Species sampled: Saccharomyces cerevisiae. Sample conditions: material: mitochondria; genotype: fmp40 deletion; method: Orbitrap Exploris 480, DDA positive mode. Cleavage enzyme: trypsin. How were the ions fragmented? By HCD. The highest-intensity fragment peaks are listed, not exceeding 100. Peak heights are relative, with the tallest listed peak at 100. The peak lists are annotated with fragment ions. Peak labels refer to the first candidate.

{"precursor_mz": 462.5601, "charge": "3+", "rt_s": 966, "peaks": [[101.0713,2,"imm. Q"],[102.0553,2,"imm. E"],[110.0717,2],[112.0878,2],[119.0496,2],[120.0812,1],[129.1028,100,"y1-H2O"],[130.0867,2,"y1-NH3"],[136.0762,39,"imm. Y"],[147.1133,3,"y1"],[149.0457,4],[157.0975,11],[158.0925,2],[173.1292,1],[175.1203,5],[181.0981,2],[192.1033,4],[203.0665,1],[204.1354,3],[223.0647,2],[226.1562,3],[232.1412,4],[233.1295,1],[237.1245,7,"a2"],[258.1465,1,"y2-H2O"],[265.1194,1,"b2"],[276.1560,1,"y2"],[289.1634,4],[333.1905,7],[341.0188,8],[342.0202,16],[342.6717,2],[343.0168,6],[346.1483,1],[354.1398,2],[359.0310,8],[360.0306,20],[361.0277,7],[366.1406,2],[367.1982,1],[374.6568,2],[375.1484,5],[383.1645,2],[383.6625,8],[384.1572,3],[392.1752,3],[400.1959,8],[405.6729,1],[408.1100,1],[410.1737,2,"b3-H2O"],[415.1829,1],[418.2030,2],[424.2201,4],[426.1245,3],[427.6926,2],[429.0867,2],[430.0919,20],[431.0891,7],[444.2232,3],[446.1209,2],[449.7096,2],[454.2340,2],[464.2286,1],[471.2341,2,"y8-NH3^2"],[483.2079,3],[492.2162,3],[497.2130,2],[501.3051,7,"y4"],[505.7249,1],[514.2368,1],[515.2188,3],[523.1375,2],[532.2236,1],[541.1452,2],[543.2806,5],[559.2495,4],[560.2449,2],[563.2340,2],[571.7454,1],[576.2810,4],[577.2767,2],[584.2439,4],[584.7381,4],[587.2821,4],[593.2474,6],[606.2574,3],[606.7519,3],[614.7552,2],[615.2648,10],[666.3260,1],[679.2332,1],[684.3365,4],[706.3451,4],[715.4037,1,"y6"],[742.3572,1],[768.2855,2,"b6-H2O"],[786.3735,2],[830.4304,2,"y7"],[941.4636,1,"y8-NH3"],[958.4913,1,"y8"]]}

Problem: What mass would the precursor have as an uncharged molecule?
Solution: From (m/z − 1.00728) × 3 we get 1384.658 Da.

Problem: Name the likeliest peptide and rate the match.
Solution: YTYQDDVPKEK (99%)

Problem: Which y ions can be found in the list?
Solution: y1, y2, y4, y6, y7 and y8.

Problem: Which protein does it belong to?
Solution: Homoaconitase, mitochondrial (LYS4, P49367), residues 534 to 544.

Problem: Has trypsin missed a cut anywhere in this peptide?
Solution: 1, namely after K9.

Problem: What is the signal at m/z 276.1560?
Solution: Peak m/z 276.1560 -> y2: the last 2 residues (EK), charge 1+.